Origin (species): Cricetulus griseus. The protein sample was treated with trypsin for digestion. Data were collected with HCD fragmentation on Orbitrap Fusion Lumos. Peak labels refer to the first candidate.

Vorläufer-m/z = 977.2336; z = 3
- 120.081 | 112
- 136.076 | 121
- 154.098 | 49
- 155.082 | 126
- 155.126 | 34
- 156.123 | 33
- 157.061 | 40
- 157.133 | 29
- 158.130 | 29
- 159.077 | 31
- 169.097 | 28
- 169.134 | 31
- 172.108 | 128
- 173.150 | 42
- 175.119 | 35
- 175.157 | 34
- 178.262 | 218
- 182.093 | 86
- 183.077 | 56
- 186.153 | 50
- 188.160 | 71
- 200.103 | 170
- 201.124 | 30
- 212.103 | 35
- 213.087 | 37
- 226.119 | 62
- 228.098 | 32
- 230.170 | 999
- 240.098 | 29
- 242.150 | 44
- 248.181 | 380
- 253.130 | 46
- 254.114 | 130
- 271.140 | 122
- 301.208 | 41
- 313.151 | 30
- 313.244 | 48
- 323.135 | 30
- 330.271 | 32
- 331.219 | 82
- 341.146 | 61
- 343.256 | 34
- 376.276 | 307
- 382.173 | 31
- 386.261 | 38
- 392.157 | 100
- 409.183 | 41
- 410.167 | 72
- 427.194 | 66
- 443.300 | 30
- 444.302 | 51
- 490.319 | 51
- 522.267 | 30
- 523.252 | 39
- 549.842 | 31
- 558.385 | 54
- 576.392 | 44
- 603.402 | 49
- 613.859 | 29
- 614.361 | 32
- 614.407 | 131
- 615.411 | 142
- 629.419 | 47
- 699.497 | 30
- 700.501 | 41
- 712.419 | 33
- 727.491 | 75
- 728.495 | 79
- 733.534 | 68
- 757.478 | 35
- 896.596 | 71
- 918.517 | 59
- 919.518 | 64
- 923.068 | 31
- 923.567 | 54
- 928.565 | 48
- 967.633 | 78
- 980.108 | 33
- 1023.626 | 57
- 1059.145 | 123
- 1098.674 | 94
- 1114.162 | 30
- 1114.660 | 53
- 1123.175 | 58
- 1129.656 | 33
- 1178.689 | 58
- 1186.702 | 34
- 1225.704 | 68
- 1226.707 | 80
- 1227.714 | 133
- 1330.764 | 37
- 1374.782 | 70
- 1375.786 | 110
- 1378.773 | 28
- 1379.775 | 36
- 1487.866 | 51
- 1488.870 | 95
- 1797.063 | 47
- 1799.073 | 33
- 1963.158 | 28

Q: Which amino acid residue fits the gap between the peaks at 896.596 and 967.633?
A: The gap is 71.037, which matches alanine (A), residue mass 71.037.

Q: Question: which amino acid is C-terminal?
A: That is lysine (K).

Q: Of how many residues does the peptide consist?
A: A total of 20 residues.

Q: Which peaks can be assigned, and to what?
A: {"y1+ +K(+229.16)": 376.276, "y2+ +K(+229.16)": 733.534, "y3+ +Y": 896.596, "y4+ +A": 967.633, "y5+ +M": 1098.674, "y5++": 549.842, "y6+ +E": 1227.714, "y6++": 614.361, "y7+ +F": 1374.782, "y8+ +L": 1487.866, "y9++ +K(+229.16)": 923.068, "y14++": 1186.702, "b2+ +QA": 200.103, "b3+ +A": 271.140, "y13-NH3++": 1114.162, "b2-H2O+": 182.093, "b2-NH3+": 183.077, "b3-H2O+": 253.130, "b3-NH3+": 254.114, "b4-NH3+": 341.146, "b5-H2O+": 427.194, "a2+": 172.108, "int. SLK(+229.16)": 558.385, "int. ASLK(+229.16)": 629.419, "imm F": 120.081, "imm Y": 136.076, "cleaved tag": 230.170, "y9++ isotope": 923.567, "y13-NH3++ isotope": 1114.660, "y7+ isotope": 1375.786}

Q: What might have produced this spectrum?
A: QAASSLQQASLK(+229.16)LFEMAYK(+229.16)K(+229.16)
Estimated confidence: confident